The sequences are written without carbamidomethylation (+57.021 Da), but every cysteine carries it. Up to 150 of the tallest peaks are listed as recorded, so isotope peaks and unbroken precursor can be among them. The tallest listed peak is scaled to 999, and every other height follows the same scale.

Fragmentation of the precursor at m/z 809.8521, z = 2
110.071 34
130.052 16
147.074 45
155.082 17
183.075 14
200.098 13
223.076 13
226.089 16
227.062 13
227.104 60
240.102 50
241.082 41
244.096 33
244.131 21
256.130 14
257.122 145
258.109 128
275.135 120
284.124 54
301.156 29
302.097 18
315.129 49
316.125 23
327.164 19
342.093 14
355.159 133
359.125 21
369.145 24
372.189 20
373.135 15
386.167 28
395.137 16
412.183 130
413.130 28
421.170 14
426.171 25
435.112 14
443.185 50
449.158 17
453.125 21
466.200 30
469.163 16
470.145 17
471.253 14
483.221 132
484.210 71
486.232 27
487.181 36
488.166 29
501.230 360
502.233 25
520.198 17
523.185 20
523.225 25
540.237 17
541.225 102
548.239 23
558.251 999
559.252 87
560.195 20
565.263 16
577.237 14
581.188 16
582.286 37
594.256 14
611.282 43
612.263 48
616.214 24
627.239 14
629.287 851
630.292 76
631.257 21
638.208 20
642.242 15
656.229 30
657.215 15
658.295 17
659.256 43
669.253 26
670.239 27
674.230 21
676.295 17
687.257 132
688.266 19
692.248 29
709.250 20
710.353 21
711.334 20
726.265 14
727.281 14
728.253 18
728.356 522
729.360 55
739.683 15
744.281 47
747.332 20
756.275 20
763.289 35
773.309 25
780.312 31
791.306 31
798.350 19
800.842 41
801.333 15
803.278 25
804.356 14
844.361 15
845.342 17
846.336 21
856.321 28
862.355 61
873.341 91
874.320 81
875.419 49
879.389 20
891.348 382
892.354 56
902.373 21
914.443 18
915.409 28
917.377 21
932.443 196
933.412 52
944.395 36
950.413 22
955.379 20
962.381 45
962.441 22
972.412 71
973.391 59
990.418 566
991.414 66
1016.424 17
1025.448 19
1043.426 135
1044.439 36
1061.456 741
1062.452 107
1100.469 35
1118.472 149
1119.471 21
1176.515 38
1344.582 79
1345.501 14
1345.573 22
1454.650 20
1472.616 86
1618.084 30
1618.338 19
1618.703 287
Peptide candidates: {"AQDQDEGFVAGPEQQ": "firm"}
PTMs: none; Molecular formula: C67H99N19O28; Explained intensity: 80%
Marked peaks: 130.052 y1-NH3; 147.074 y1; 155.082 int GP; 183.075 b2-NH3; 227.104 int PE; 257.122 y2-H2O; 258.109 y2-NH3; 275.135 y2; 284.124 int GPE; 302.097 int DEG; 315.129 b3; 355.159 int PEQ; 373.135 int QDE; 386.167 y3-H2O; 412.183 int GPEQ; 443.185 b4; 483.221 y4-H2O; 484.210 y4-NH3; 487.181 int QDQD; 501.230 y4; 502.233 y4 isotope; 540.237 y5-H2O; 541.225 y5-NH3; 558.251 y5; 559.252 y5 isotope; 611.282 y6-H2O; 612.263 y6-NH3; 629.287 y6; 630.292 y6 isotope; 669.253 b6-H2O; 670.239 b6-NH3; 687.257 b6; 688.266 b6 isotope; 710.353 y7-H2O; 711.334 y7-NH3; 726.265 b7-H2O; 728.356 y7; 729.360 y7 isotope; 744.281 b7; 800.842 precursor-H2O^2+; 801.333 precursor-NH3^2+; 873.341 b8-H2O; 874.320 b8-NH3; 875.419 y8; 891.348 b8; 892.354 b8 isotope; 914.443 y9-H2O; 915.409 y9-NH3; 932.443 y9; 972.412 b9-H2O; 973.391 b9-NH3; 990.418 b9; 991.414 b9 isotope; 1043.426 b10-H2O; 1061.456 b10; 1062.452 b10 isotope; 1100.469 b11-H2O; 1118.472 b11; 1119.471 b11 isotope; 1176.515 y11; 1344.582 b13; 1472.616 b14; 1618.703 precursor

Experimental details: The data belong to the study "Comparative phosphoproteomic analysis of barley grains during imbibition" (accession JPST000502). Embryos from imbibed half-grains were extracted in 8 M urea, digested with Lys-C and trypsin, and SDB-XC desalted. Phosphopeptides were enriched by HAMMOC titania tips and analysed by LC-MS/MS on a TripleTOF 5600. Sample conditions: organism: Hordeum vulgare; strain: Golden Promise; material: embryo; extract: phosphopeptide enrichment (HAMMOC, titania). The proteins underwent trypsin digestion. Instrument: TripleTOF 5600.